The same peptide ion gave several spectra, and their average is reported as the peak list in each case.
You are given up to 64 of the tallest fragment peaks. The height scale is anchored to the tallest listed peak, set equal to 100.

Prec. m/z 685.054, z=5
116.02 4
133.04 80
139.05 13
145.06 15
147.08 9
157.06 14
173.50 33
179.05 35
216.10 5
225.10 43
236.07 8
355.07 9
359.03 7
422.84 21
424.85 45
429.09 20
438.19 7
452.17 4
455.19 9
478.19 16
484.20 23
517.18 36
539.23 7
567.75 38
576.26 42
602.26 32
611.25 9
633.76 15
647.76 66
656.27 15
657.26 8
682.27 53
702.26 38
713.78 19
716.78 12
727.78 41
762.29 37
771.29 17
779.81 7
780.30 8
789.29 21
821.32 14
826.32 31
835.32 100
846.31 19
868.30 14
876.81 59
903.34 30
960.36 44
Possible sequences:
- SHC(+57.02)HRPQSSGC(+57.02)C(+57.02)SQPSGGSSC(+57.02)C(+57.02)GGGSGQHSGGC(+57.02) (probable)
PTMs: carbamidomethylation on C3, carbamidomethylation on C11, carbamidomethylation on C12, carbamidomethylation on C21, carbamidomethylation on C22 and carbamidomethylation on C33 | Molecular formula: C124H193N51O52S6 | Theoretical neutral mass: 3420.2350 Da | Backbone bonds with an ion: 15 of 32 | Order taken from the database: S1-H2, C3-S9, P15-C22, G27-Q28, H29-G31
Matched peaks:
116.02 4 unknown
133.04 80 imm(C(cam))
139.05 13 unknown
145.06 15 internal SG
147.08 9 unknown
157.06 14 unknown
173.50 33 unknown
179.05 35 y1+
216.10 5 internal QS
225.10 43 b2+
236.07 8 y2+
355.07 9 unknown
359.03 7 unknown
422.84 21 unknown
424.85 45 unknown
429.09 20 unknown
438.19 7 unknown
452.17 4 y10++
455.19 9 unknown
478.19 16 unknown
484.20 23 unknown
517.18 36 y5+
539.23 7 b9++
567.75 38 b10++
576.26 42 unknown
602.26 32 unknown
611.25 9 unknown
633.76 15 unknown
647.76 66 b11++
656.27 15 unknown
657.26 8 unknown
682.27 53 unknown
702.26 38 y7+
713.78 19 unknown
716.78 12 unknown
727.78 41 b12++
762.29 37 b13-H2O++
771.29 17 b13++
779.81 7 unknown
780.30 8 unknown
789.29 21 y8+
821.32 14 unknown
826.32 31 b14-H2O++
835.32 100 b14++
846.31 19 y9+
868.30 14 y19-NH3++
876.81 59 y19++
903.34 30 y10+
960.36 44 y11+

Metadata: Sample source (organism): Homo sapiens. Note that fragmentation was by HCD.